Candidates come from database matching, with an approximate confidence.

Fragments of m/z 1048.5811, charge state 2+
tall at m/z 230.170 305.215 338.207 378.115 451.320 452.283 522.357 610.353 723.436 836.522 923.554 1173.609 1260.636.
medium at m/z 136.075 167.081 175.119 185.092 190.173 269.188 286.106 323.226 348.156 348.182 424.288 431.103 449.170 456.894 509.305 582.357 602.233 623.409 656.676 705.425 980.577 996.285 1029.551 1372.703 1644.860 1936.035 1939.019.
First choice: [TMTpro]-FGTLLSGSW[Trp->Kynurenin]DTTAK[TMTpro]
Estimated confidence: 85%
Elemental formula: C82[13C]14H152N18[15N]4O29; Theoretical neutral mass: 2095.1447 Da; Mass error: +1.4 ppm; Intensity explained: 63%; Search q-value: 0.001
Matched peaks:
- b4, 723.44
- y1, 451.32
- b1, 452.28
- b3, 610.35
- b5, 836.52
- intact tag, 305.22
- y2, 522.36
- y9, 1260.64
- y8, 1173.61
- b6, 923.55
- a3, 582.36
- b10, 1372.70
- y3, 623.41
- y6, 1029.55
- b7, 980.58
- a1, 424.29
- b2, 509.31
- b4-H2O, 705.43

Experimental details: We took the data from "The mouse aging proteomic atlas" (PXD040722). Taxonomy: Mus musculus. Recorded for this sample: strain: C57BL/6J; genotype: wild type; mixed in run: ages 6, 15, 24 and 30 months. Protein digestion was performed with trypsin. Instrument = Orbitrap Fusion Lumos.